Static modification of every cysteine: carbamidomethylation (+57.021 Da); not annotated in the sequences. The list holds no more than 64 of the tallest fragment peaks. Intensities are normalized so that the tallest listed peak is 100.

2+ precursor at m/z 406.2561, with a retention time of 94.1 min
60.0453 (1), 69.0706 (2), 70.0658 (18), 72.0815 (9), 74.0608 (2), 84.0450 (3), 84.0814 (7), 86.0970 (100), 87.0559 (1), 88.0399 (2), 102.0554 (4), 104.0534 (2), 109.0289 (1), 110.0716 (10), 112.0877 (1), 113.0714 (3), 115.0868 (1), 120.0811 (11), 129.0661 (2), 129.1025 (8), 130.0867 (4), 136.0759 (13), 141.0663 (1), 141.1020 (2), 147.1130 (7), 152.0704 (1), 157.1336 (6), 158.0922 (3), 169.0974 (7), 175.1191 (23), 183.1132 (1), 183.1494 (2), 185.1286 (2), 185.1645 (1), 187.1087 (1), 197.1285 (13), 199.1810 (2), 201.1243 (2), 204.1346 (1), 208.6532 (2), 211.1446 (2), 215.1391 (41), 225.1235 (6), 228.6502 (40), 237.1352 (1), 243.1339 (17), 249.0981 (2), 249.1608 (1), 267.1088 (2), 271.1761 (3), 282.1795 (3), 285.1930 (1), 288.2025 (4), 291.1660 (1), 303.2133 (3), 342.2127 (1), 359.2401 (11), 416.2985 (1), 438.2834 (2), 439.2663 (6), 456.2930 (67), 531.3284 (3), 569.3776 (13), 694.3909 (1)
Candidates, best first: {"ELLPALR": "firm"}
Formula: C37H66N10O10
Calculated mass: 810.4963 Da
Precursor error: +1.6 ppm
Explained intensity: 75%
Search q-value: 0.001
From protein: DeHydrogenases, Short chain (CELE_F32A5.8, Q95QH4)
Residues: 154-160
Organism: Caenorhabditis elegans
Explained peaks: P immonium at 70.0658; E-H2O immonium at 84.0450; L/I immonium at 86.0970; a(1) at 102.0554; R-NH3 immonium at 112.0877; internal PA-CO at 141.1020; internal AL-CO at 157.1336; y(1)-NH3 at 158.0922; internal PA at 169.0974; y(1) at 175.1191; internal LP-CO at 183.1494; internal AL at 185.1286; internal LP at 211.1446; a(2) at 215.1391; b(2)-H2O at 225.1235; y(4)++ at 228.6502; b(2) at 243.1339; y(2)-NH3 at 271.1761; internal LPA at 282.1795; y(5)++ at 285.1930; y(2) at 288.2025; y(3)-NH3 at 342.2127; y(3) at 359.2401; y(4)-H2O at 438.2834; y(4)-NH3 at 439.2663; y(4) at 456.2930; y(5) at 569.3776

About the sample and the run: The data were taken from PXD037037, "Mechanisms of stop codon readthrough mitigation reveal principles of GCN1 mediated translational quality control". The study's record names Caenorhabditis elegans and Homo sapiens. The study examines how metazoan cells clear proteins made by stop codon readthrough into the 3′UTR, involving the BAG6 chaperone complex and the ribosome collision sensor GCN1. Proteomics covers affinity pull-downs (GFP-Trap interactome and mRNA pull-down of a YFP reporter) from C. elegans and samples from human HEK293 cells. The peptides come from proteins digested with trypsin. Instrument and fragmentation method: Q Exactive HF, HCD.